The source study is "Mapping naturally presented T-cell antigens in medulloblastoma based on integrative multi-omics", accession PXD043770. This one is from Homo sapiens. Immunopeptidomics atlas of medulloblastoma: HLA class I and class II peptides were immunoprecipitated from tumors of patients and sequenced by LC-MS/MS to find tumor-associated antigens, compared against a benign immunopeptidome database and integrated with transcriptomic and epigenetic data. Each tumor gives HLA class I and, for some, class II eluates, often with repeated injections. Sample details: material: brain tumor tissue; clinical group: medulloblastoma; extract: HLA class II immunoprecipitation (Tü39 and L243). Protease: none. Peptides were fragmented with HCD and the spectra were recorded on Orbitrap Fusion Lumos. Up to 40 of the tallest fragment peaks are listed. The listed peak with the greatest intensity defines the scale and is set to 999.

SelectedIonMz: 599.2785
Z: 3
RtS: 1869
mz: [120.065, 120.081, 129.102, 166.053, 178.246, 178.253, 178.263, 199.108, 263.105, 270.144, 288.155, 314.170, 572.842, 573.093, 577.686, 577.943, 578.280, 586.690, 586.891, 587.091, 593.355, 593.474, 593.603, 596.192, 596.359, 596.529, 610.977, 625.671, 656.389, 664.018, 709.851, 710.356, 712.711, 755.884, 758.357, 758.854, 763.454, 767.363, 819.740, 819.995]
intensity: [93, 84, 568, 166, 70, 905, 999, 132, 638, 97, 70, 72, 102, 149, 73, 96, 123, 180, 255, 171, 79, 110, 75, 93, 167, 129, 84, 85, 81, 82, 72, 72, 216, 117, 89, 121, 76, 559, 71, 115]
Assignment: KAFYKSFSKESDDPM(+15.99) - 60%
Observed mass: 1794.814 Da
Assignments: 120.081 is imm(F), 166.053 is y1, 199.108 is y2-CH4SO, 263.105 is y2, 577.943 is prec-CH4SO^3, 578.280 is prec-CH4SO^3 iso1, 593.603 is prec-NH3^3, 709.851 is b12^2, 710.356 is b12^2 iso1, 758.357 is b13-H2O^2, 758.854 is b13-NH3^2, 767.363 is b13^2